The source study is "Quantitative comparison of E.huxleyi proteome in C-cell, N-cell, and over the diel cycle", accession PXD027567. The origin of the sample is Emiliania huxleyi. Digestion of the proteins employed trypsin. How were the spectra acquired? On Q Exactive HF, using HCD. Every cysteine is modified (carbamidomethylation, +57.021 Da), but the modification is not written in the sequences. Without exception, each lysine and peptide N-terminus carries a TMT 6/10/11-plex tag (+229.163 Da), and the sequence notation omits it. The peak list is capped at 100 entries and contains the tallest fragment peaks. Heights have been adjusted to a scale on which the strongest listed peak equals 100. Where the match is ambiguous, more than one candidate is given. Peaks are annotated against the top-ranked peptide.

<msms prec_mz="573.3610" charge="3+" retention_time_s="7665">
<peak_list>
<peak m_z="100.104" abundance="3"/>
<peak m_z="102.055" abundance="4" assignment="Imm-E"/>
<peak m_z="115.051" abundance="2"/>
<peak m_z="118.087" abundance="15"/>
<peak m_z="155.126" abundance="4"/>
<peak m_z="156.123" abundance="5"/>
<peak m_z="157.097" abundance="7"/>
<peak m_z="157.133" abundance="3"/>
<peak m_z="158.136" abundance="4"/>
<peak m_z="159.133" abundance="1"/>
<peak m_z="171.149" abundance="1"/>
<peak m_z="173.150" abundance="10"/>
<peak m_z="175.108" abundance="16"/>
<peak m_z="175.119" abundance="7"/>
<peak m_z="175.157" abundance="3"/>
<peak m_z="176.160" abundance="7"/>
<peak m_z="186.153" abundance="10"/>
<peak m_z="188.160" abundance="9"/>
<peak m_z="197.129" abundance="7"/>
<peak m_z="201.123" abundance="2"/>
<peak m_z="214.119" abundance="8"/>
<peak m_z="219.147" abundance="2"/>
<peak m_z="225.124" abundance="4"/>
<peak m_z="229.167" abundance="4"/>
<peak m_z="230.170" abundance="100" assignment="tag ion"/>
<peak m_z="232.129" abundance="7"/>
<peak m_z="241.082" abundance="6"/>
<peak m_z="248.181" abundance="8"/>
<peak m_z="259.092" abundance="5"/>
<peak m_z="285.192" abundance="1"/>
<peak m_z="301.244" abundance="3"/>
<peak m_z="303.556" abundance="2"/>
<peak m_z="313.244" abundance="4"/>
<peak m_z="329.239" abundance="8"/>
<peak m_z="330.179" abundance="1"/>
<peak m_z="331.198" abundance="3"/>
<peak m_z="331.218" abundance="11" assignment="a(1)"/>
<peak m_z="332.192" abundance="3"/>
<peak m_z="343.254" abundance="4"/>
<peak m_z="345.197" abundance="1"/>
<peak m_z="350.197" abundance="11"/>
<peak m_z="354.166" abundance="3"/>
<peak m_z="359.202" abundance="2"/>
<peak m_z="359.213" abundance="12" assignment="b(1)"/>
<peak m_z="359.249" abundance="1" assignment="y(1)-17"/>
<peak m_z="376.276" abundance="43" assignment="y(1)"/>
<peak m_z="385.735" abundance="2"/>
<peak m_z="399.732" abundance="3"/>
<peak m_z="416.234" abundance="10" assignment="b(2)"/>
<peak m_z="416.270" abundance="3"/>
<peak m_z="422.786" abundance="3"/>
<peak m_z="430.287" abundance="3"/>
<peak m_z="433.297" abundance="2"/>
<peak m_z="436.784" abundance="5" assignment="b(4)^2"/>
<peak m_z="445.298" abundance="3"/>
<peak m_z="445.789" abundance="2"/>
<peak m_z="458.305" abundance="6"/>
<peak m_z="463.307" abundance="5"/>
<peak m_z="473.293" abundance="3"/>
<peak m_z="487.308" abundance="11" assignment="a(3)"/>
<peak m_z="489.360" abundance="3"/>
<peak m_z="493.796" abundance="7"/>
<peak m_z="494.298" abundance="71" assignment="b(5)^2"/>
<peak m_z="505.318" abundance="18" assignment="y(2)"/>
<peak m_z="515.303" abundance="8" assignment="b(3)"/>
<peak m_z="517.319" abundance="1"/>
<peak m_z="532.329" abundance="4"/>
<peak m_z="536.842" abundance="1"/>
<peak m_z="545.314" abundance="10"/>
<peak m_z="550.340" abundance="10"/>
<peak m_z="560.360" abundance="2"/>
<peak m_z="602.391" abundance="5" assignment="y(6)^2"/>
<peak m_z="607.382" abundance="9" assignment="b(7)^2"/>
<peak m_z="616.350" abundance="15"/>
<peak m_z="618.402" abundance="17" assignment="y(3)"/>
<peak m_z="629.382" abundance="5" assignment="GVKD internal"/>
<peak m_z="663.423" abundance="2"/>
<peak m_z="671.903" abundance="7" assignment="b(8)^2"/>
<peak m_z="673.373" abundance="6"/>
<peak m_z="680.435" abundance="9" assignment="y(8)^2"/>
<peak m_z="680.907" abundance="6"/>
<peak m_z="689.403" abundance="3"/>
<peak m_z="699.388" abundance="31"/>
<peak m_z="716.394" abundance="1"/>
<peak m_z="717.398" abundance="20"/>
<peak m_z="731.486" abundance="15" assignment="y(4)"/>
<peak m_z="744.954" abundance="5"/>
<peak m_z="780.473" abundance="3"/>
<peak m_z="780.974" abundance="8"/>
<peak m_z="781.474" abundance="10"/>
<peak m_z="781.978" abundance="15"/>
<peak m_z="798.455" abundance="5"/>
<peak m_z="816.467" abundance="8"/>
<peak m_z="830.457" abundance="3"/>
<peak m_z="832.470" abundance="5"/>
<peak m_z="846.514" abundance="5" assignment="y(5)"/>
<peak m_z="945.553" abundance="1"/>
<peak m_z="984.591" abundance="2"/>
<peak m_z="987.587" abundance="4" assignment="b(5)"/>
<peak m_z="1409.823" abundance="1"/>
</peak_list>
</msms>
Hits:
1. EGVKDILEK, probability 0.99
Modifications: only the fixed ones | Chemical formula: C69[13C]12H139N14[15N]3O22 | Bonds covered: 8 of 8 | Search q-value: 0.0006 | Observed mass: 1717.061 Da